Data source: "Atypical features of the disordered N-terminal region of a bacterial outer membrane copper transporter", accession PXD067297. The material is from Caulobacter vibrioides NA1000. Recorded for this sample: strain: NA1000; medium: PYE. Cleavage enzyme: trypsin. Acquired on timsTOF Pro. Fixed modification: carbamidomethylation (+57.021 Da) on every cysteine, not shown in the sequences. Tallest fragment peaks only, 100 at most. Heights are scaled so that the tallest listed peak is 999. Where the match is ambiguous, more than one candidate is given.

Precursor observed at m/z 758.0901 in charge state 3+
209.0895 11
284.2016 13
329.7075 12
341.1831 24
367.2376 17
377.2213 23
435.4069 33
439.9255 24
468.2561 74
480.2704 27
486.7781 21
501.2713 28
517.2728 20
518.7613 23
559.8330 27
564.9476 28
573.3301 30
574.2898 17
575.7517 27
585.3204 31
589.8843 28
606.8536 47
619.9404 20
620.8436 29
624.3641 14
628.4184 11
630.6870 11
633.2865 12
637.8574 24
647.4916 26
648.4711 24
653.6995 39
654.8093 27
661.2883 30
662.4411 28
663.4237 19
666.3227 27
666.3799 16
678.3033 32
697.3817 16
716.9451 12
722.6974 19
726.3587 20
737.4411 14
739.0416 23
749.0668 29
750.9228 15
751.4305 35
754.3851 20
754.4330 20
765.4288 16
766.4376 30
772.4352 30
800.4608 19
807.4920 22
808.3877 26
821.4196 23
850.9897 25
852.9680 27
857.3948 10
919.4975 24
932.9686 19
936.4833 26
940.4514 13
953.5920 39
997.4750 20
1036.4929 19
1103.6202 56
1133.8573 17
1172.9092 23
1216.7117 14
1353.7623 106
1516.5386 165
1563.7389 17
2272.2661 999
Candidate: VRPDPTVPHGLALFVVGDNLR, probability 99%
Intensity explained: 50%
Bond coverage: 10 of 20
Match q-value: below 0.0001
From protein: Aspartate-semialdehyde dehydrogenase (asd, A0A0H3CDS9)
Residues: 311-331
Taxon: Caulobacter vibrioides
Ion assignments:
ion	m/z
y4	517.2728
y5 +G	574.2898
y7 +VV	772.4352
y8 +F	919.4975
y10 +AL	1103.6202
y11 +L	1216.7117
y14^2 +PHG	754.4330
b4	468.2561
b7 +PTV	765.4288
b11^2	585.3204
b12^2 +A	620.8436
b13 +L	1353.7623
b14^2 +F	750.9228
b15^2 +V	800.4608
y13-NH3^2	697.3817
parent	2272.2661